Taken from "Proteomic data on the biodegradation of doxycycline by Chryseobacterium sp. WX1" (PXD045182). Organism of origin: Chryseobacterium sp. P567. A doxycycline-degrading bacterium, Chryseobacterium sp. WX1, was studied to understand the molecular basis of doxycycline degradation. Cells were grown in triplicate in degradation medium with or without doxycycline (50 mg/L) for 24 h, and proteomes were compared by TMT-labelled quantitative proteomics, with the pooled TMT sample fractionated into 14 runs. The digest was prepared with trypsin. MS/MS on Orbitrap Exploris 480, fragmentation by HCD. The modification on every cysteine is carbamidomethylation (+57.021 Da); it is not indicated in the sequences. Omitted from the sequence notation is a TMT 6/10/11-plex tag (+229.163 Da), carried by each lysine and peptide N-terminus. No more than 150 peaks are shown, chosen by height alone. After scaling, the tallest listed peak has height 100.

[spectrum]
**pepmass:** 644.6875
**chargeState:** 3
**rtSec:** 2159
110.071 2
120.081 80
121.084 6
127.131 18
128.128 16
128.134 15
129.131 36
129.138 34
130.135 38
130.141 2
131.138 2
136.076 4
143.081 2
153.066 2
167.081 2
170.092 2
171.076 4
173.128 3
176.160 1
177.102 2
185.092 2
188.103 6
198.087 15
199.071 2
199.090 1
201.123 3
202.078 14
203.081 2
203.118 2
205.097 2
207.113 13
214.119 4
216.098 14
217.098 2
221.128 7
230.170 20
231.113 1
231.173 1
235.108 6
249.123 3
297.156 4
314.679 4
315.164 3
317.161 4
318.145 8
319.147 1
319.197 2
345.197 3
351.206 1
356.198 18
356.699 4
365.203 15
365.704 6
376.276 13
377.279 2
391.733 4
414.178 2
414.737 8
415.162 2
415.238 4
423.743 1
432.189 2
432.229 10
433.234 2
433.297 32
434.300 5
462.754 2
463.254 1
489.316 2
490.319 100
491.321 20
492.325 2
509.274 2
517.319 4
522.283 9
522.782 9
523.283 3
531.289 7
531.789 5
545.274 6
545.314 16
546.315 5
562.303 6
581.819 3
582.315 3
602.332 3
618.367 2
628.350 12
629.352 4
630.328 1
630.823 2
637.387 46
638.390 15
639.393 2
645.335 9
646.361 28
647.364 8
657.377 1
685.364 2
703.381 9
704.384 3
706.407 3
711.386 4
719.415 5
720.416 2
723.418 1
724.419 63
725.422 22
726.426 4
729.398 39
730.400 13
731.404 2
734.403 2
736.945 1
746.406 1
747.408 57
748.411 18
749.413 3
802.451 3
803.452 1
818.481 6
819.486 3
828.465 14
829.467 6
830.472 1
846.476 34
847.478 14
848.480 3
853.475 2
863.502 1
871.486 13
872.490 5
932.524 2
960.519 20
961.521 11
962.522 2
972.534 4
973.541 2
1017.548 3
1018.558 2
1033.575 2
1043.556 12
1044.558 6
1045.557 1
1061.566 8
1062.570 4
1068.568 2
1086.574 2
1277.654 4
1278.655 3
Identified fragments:
490.319 → y3
120.081 → imm(F)
724.419 → y5
747.408 → b5
637.387 → y4
729.398 → b5-H2O
130.135 → tag reporter
129.131 → tag reporter
129.138 → tag reporter
846.476 → b6
433.297 → y2
646.361 → b4
725.422 → y5 iso1
960.519 → b7
491.321 → y3 iso1
230.170 → intact tag
748.411 → b5 iso1
127.131 → tag reporter
545.314 → b3
128.128 → tag reporter
198.087 → NT-H2O internal
128.134 → tag reporter
638.390 → y4 iso1
847.478 → b6 iso1
216.098 → NT internal
828.465 → b6-H2O
376.276 → y1
207.113 → FS-CO internal
871.486 → y6
730.400 → b5-H2O iso1
628.350 → b4-H2O
1043.556 → b8-H2O
961.521 → b7 iso1
432.229 → b2
647.364 → b4 iso1
1061.566 → b8
221.128 → TF-CO internal
818.481 → a6
121.084 → imm(F) iso1
1044.558 → b8-H2O iso1
188.103 → NT-CO internal
235.108 → FS internal
829.467 → b6-H2O iso1
434.300 → y2 iso1
872.490 → y6 iso1
546.315 → b3 iso1
719.415 → a5
214.119 → VN internal
517.319 → a3
1062.570 → b8 iso1
297.156 → TVN-H2O internal
629.352 → b4-H2O iso1
1277.654 → b10-H2O
972.534 → y7
726.426 → y5 iso2
345.197 → b1
201.123 → SL internal
315.164 → TVN internal
173.128 → SL-CO internal
749.413 → b5 iso2
706.407 → y5-H2O
249.123 → TF internal
819.486 → a6 iso1
1278.655 → b10-H2O iso1
848.480 → b6 iso2
319.197 → y4(2+)
492.325 → y3 iso2
685.364 → y11-H2O(2+)
973.541 → y7 iso1
377.279 → y1 iso1
131.138 → tag reporter
1086.574 → y8
1033.575 → a8
130.141 → tag reporter
962.522 → b7 iso2
618.367 → a4
932.524 → a7
720.416 → a5 iso1
731.404 → b5-H2O iso2
217.098 → FS-H2O internal
853.475 → y6-H2O
205.097 → FG internal
1068.568 → y8-H2O
639.393 → y4 iso2
433.234 → b2 iso1
177.102 → FG-CO internal
231.113 → TF-H2O internal
1045.557 → b8-H2O iso2
231.173 → intact tag iso1
199.090 → NT-H2O internal iso1
463.254 → y11(3+)
830.472 → b6-H2O iso2
Candidate: DSLTTVNTFSFGGK
Confidence: 99%
Calculated mass: 1931.0406 Da; Error: +0.0 ppm; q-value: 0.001; Neutral mass: 1931.041 Da